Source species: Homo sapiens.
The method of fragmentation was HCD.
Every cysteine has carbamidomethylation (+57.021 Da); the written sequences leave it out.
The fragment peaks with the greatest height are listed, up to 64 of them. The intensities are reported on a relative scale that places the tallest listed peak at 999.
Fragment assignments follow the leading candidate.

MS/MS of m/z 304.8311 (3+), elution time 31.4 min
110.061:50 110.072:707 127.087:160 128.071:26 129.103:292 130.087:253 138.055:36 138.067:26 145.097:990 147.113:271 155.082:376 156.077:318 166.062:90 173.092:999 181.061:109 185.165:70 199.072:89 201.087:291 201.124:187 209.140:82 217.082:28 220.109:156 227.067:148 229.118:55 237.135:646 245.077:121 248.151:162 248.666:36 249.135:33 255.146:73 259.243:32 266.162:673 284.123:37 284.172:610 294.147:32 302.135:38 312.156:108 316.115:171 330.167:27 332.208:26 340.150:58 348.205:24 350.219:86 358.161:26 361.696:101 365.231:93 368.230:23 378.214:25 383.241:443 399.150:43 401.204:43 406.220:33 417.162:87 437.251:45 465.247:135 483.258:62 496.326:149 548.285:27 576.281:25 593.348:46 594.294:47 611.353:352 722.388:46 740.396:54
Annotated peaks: {"y1 +K": 147.113, "y2 +H": 284.172, "y3 +V": 383.241, "y4 +I": 496.326, "y4++": 248.666, "y5 +D": 611.353, "y6 +E": 740.396, "y7++ +A": 406.220, "b2 +TA": 173.092, "b3 +E": 302.135, "b4 +D": 417.162, "y1-H2O": 129.103, "y1-NH3": 130.087, "y2-H2O": 266.162, "y3-H2O": 365.231, "y5-H2O": 593.348, "y6-H2O": 722.388, "y6-H2O++": 361.696, "b2-H2O": 155.082, "b3-H2O": 284.123, "b4-H2O": 399.150, "a2": 145.097, "internal-AE": 201.087, "internal-DI-CO": 201.124, "internal-VH-CO": 209.140, "internal-ED-CO": 217.082, "internal-ED-H2O": 227.067, "internal-DI": 229.118, "internal-VH": 237.135, "internal-ED": 245.077, "internal-AED": 316.115, "internal-EDI-H2O": 340.150, "internal-IVH": 350.219, "internal-EDI": 358.161, "internal-DIVH": 465.247, "imm. H": 110.072}
Ranked matches:
#1 TAEDIVHK, probability 0.99
Modified residues: none
Chemical formula: C39H65N11O14
Intensity explained: 82%
Bond coverage: 7 of 7
Protein: Secretogranin-3 (SCG3, Q8WXD2)
Residues: 147-154